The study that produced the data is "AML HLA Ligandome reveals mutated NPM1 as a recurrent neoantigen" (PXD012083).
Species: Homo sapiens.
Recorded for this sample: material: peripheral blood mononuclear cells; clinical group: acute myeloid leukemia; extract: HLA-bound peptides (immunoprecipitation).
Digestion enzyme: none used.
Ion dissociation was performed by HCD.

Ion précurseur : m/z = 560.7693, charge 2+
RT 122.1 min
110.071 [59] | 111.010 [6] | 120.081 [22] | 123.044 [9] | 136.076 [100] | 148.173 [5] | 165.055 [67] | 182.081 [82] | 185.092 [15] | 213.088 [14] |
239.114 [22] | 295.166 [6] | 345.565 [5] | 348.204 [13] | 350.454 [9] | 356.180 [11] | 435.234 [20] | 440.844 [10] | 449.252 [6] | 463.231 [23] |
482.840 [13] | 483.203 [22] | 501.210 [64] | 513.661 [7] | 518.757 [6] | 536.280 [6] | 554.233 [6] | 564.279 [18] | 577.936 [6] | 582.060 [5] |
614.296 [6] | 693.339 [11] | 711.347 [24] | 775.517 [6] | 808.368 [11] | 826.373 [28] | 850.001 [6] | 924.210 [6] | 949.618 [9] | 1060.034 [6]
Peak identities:
y1 182.081
y2 295.166
b2 213.088
b4 463.231
b5 564.279
b6 711.347
b6++ 356.180
b7 826.373
b6-H2O 693.339
b7-H2O 808.368
a2 185.092
a4 435.234
a5 536.280
internal HT 239.114
internal PIH 348.204
internal PIHT 449.252
internal HTFD 501.210
imm(H) 110.071
imm(F) 120.081
imm(Y) 136.076
Shortlist:
1) DPIHTFDLY, probability 0.99
Calculated monoisotopic mass: 1119.5237 Da | Mass error: +0.3 ppm | Cleavages seen: 6 of 8 | Observed mass: 1119.524 Da